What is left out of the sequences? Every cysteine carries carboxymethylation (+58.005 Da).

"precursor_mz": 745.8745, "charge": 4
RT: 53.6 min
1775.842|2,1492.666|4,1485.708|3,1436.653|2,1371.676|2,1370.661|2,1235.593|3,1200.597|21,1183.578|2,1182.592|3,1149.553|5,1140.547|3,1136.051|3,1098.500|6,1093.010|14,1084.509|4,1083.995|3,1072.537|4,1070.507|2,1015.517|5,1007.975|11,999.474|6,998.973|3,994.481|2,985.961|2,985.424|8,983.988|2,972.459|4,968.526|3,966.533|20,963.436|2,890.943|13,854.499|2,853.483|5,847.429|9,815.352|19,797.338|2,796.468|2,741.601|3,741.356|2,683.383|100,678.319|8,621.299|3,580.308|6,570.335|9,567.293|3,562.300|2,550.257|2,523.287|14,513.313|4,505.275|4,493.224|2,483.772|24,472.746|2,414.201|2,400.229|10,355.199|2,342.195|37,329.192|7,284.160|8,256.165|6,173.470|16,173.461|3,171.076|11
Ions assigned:
  329.192 y3+
  400.229 y4+
  513.313 y5+
  570.335 y6+
  683.383 y7+
  342.195 y7++
  796.468 y8+
  853.483 y9+
  966.533 y10+
  483.772 y10++
  890.943 y19++
  523.287 b6+
  580.308 b7+
  847.429 b10+
  1015.517 b12+
  1072.537 b13+
  1200.597 b14+
  1370.661 b16+
  972.459 b22++
  1007.975 b23++
  1093.010 b25++
  1149.553 b26++
  505.275 b6-H2O+
  562.300 b7-H2O+
  1182.592 b14-H2O+
  1183.578 b14-NH3+
  998.973 b23-H2O++
  1083.995 b25-H2O++
  1140.547 b26-H2O++
  171.076 internal P(+15.99)G
  284.160 internal P(+15.99)GL
  355.199 internal AP(+15.99)GL
  414.201 internal P(+15.99)GDK
  999.474 b23-H2O++ isotope
  1371.676 b16+ isotope
Proposed peptide: GPTGPIGPP(+15.99)GPAGQP(+15.99)GDKGESGAP(+15.99)GLP(+15.99)GIAGPR
Conf.: likely, 70%
Not ruled out: something else - unlikely, 30%

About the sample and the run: The biological material was derived from Sus scrofa. Protease for the digest: trypsin. Analysis was carried out on Orbitrap Fusion.